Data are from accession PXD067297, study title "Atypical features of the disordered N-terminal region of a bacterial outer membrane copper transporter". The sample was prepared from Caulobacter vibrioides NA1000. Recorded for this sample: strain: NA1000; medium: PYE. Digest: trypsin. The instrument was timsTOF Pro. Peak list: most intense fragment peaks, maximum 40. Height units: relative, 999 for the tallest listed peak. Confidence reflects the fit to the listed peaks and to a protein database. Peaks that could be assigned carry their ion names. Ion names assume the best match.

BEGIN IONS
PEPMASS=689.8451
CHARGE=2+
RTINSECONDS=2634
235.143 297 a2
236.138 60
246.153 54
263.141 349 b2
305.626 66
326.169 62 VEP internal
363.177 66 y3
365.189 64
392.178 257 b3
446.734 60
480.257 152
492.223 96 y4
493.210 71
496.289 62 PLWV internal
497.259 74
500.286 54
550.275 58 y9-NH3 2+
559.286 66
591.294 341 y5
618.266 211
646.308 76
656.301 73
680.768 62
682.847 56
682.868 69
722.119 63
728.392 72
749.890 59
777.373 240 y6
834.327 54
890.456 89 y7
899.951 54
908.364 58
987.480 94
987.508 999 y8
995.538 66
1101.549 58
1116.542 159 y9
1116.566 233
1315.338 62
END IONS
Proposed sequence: YVEPLWVEGMR (confidence 0.99)
Mods: none
Chemical formula: C64H95N15O17S
Share of listed intensity explained: 59%
Bonds covered: 7 of 10
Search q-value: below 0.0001
Species: Caulobacter vibrioides
Measured neutral mass: 1377.676 Da
Residues whose order the peaks leave open: Y1-V2, G9-R11